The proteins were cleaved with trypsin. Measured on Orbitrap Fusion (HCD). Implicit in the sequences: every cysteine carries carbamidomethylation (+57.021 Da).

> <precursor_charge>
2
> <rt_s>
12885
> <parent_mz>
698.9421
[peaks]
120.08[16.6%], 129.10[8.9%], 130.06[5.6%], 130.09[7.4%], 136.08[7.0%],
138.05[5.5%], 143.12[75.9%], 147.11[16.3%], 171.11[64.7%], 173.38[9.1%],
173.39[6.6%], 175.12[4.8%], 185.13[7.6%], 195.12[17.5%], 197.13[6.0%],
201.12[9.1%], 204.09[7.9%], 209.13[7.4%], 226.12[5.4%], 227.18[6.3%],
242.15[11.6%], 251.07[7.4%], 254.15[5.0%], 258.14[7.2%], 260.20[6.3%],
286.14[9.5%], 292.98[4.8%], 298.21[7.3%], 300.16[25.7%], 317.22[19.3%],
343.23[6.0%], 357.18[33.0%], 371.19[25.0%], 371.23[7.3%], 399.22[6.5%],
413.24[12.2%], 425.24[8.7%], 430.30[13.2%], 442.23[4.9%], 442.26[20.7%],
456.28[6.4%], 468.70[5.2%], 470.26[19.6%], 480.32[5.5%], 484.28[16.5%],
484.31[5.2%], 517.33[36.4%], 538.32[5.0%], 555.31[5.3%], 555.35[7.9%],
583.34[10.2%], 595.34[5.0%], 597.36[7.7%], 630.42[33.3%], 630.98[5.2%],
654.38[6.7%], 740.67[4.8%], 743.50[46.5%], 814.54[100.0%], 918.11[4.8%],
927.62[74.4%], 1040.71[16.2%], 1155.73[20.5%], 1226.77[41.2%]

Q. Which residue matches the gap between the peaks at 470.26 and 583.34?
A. The difference is 113.08, which corresponds to leucine or isoleucine (L/I), residue mass 113.08.

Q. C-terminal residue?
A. That is lysine (K).

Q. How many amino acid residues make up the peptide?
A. The peptide is 14 residues long.

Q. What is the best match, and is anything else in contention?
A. AVADLLALLSLGIK, probability 0.99

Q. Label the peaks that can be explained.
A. y1-H2O = 129.10, y1-NH3 = 130.09, a2 = 143.12, y1 = 147.11, b2 = 171.11, internal LA = 185.13, internal LS = 201.12, internal LL = 227.18, b3 = 242.15, internal SLG = 258.14, y2 = 260.20, internal VAD = 286.14, internal LLA = 298.21, internal ADL = 300.16, y3 = 317.22, b4 = 357.18, internal LSLG = 371.23, internal VADL = 399.22, internal ADLL = 413.24, y4 = 430.30, a5 = 442.26, b5 = 470.26, y5 = 517.33, a6 = 555.35, b6 = 583.34, y6 = 630.42, b7 = 654.38, y7 = 743.50, y8 = 814.54, y9 = 927.62, y10 = 1040.71, y11 = 1155.73, y12 = 1226.77

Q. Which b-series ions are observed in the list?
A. b2, b3, b4, b5, b6 and b7.

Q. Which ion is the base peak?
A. The peak at m/z 814.54 is assigned to y8, which represents the last 8 residues (ALLSLGIK), charge 1+.